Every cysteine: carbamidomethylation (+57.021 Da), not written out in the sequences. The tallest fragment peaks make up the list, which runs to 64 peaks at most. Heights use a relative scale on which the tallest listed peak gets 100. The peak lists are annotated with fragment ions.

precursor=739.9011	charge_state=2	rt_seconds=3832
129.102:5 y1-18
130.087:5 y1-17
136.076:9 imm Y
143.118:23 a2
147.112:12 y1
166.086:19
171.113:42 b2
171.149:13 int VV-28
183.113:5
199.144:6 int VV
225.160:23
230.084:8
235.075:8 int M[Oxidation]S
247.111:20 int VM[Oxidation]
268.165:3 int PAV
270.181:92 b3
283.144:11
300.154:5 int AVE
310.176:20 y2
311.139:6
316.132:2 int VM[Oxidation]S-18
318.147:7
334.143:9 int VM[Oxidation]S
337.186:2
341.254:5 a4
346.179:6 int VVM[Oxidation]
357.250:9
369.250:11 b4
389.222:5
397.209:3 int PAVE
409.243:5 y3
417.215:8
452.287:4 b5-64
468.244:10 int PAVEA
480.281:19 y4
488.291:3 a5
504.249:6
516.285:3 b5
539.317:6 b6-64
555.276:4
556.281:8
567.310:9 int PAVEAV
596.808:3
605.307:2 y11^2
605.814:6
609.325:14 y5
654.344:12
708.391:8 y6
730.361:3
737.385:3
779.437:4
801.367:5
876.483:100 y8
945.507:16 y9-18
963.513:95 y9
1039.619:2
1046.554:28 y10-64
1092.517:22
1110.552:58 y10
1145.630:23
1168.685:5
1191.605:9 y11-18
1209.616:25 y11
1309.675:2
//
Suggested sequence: GLVVM[Oxidation]SPAVEAVYK
Conf.: 0.99
Alternative assignments: none
Chemical formula: C67H111N15O20S | Error: +1.8 ppm | Matched intensity: 77% | Bond coverage: 11 of 13 | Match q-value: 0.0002 | Protein: Dynein axonemal heavy chain 7 (Dhc36C, A0A6H2EJG3) | Location: 3847-3860 | Observed mass: 1477.788 Da

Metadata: The sample originates from Drosophila melanogaster. Conditions of this sample: strain: w1118; material: sperm from seminal vesicles; time: 7 days old; medium: cornmeal medium. The protease used was trypsin. Source instrument: Q Exactive.